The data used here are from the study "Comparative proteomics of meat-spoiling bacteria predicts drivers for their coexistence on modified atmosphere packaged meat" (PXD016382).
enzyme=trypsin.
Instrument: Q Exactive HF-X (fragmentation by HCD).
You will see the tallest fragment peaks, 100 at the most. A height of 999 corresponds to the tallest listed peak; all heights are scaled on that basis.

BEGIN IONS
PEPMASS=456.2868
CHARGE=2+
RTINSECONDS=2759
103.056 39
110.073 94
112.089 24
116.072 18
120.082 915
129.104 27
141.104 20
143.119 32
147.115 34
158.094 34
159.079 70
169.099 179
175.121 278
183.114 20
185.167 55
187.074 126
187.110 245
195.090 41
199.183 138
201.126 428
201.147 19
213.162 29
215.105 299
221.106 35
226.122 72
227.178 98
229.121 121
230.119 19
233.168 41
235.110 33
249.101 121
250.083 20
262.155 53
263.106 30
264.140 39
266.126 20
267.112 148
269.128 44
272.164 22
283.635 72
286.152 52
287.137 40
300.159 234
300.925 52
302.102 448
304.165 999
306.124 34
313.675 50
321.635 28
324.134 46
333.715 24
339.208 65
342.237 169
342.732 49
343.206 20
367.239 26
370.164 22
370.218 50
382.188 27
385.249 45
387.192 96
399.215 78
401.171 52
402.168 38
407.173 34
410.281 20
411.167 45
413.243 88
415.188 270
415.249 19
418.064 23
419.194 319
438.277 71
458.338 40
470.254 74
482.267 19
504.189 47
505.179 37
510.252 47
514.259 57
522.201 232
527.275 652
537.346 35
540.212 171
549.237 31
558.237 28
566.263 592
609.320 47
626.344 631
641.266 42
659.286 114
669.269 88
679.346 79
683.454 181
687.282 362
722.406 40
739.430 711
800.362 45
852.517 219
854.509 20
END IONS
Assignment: DIPQIVVK (80%)
Observed mass: 910.559 Da
Identified fragments: 201.13 = a(2); 683.45 = y(6); 229.12 = b(2); 458.34 = y(4); 147.12 = y(1); 129.10 = y(1)-18; 333.72 = y(6)-17^2